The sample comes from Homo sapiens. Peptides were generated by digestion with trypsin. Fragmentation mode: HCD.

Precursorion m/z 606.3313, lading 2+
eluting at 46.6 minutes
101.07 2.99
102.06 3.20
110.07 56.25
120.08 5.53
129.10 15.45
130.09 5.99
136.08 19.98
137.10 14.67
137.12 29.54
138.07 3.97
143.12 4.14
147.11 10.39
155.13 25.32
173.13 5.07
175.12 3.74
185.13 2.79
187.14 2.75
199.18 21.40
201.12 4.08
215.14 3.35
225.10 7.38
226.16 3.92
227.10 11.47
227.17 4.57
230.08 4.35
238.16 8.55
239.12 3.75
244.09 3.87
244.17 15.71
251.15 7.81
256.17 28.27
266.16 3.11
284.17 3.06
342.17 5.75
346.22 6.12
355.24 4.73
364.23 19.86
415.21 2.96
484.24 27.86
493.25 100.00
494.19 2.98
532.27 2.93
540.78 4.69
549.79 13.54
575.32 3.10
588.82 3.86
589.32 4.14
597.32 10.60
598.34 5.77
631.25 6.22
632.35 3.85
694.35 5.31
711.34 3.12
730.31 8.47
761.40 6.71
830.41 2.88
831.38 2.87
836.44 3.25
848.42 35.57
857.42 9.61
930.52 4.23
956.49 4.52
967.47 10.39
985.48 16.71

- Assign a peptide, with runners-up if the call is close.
  1) LLHSYFYLR | 99%

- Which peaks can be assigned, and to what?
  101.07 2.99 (?)
102.06 3.20 (?)
110.07 56.25 (imm. H)
120.08 5.53 (imm. F)
129.10 15.45 (?)
130.09 5.99 (?)
136.08 19.98 (imm. Y)
137.10 14.67 (?)
137.12 29.54 (?)
138.07 3.97 (?)
143.12 4.14 (?)
147.11 10.39 (?)
155.13 25.32 (?)
173.13 5.07 (?)
175.12 3.74 (y1)
185.13 2.79 (?)
187.14 2.75 (?)
199.18 21.40 (a2)
201.12 4.08 (?)
215.14 3.35 (?)
225.10 7.38 (internal HS)
226.16 3.92 (?)
227.10 11.47 (?)
227.17 4.57 (b2)
230.08 4.35 (?)
238.16 8.55 (?)
239.12 3.75 (?)
244.09 3.87 (?)
244.17 15.71 (?)
251.15 7.81 (internal LH)
256.17 28.27 (?)
266.16 3.11 (?)
284.17 3.06 (?)
342.17 5.75 (?)
346.22 6.12 (b3-H2O)
355.24 4.73 (?)
364.23 19.86 (b3)
415.21 2.96 (?)
484.24 27.86 (y7-H2O^2)
493.25 100.00 (y7^2)
494.19 2.98 (?)
532.27 2.93 (?)
540.78 4.69 (y8-H2O^2)
549.79 13.54 (y8^2)
575.32 3.10 (?)
588.82 3.86 (?)
589.32 4.14 (?)
597.32 10.60 (precursor-H2O^2)
598.34 5.77 (y4)
631.25 6.22 (?)
632.35 3.85 (?)
694.35 5.31 (?)
711.34 3.12 (?)
730.31 8.47 (?)
761.40 6.71 (b6)
830.41 2.88 (y6-H2O)
831.38 2.87 (?)
836.44 3.25 (?)
848.42 35.57 (y6)
857.42 9.61 (?)
930.52 4.23 (?)
956.49 4.52 (?)
967.47 10.39 (y7-H2O)
985.48 16.71 (y7)

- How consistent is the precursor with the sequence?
  Using the theoretical m/z of 606.3322, one obtains an error of -1.5 ppm.

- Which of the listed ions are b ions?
  b2, b3 and b6.